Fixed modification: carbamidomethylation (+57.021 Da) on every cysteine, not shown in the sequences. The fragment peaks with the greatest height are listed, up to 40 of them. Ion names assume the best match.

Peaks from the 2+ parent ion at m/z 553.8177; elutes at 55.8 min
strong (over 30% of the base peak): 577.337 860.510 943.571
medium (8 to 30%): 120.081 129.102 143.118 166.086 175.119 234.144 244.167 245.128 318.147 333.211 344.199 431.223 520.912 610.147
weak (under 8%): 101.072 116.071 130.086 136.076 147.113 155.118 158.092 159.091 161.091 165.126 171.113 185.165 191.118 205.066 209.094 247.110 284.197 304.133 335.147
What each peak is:
147.11,y1 +K
234.14,y2 +S
333.21,y3 +V
577.34,y5 +PF
860.51,y8 +GLL
247.11,b2 +VM(ox)
304.13,b3 +G
129.10,y1-H2O
130.09,y1-NH3
143.12,internal GL-CO
171.11,internal GL
205.07,internal M(ox)G
245.13,internal PF
284.20,internal GLL
318.15,internal M(ox)GL
344.20,internal PFV
120.08,immonium F
Interpretation: VM(ox)GLLPFVSK
Certainty: 99%
Calculated mass: 1105.6206 Da | Precursor mass error: +0.3 ppm | Intensity explained: 65% | Bond coverage: 6 of 9 | From protein: Small ribosomal subunit protein bS18c (rps18, O20032) | Location: 122-131 | Organism: Chlamydomonas reinhardtii | Residues whose order the peaks leave open: V1-M2, P6-F7

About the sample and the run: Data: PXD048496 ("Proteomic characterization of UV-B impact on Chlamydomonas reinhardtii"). In terms of species, the sample is from Chlamydomonas reinhardtii. Recorded for this sample: material: cells, membrane-enriched pellet; treatment: UV-B; time: 16 h; medium: High Salt Medium. The protease used was trypsin. Instrument used: Q Exactive HF.